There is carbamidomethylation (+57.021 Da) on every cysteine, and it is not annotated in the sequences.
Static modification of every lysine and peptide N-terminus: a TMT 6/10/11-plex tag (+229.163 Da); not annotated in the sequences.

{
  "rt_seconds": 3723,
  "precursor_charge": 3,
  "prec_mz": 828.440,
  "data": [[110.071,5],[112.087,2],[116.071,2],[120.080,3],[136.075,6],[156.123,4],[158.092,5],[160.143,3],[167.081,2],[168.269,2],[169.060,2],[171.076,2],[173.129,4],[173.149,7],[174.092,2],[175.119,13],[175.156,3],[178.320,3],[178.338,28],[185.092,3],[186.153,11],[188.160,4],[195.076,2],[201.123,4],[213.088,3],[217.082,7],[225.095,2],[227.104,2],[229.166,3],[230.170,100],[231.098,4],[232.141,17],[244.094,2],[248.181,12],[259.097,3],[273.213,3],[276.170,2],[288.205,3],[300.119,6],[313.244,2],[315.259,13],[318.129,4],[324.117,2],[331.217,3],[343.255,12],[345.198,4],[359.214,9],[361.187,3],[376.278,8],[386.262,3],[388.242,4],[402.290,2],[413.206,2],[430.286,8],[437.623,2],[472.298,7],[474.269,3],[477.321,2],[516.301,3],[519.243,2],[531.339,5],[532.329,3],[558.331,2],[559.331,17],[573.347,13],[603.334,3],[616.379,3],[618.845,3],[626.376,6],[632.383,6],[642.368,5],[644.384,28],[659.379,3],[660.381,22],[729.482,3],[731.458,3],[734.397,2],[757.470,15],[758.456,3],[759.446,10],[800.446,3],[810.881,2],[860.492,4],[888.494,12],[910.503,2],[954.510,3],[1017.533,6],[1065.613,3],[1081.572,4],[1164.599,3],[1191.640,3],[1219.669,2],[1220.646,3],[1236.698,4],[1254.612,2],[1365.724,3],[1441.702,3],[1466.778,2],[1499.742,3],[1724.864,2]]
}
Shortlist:
1. LSETVEETEGNSFKLEGR (0.99)
Chemical formula: C101[13C]8H177N25[15N]2O38
Calculated monoisotopic mass: 2482.2957 Da
Explained intensity: 49%
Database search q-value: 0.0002
Source protein: Titin (TTN, Q8WZ42)
Protein positions: 9182-9199
Species: Homo sapiens
Observed mass: 2482.298 Da
Order not shown by the fragments: G10-N11, S12-K14
Peak labels: 112.087: imm R-NH3, 120.080: imm F, 158.092: y1-NH3, 175.119: y1, 230.170: tag ion, 232.141: y2, 300.119: SET-H2O internal, 315.259: a1, 318.129: SET internal, 343.255: b1, 361.187: y3, 402.290: a2, 430.286: b2, 474.269: y4, 531.339: a3, 559.331: b3, 618.845: y9(2+), 632.383: a4, 642.368: b4-H2O, 660.381: b4, 759.446: b5, 860.492: a6, 888.494: b6, 1017.533: b7, 1065.613: y7, 1219.669: y9-NH3, 1236.698: y9, 1365.724: y10, 1466.778: y11, 1724.864: y13

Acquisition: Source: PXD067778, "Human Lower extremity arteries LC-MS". This sample is of Homo sapiens origin. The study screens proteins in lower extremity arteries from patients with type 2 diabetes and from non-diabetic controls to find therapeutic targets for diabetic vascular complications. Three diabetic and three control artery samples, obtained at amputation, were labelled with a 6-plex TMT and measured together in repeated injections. Sample details: material: lower extremity artery. enzyme=trypsin. Spectra were recorded on TripleTOF 5600 using HCD fragmentation.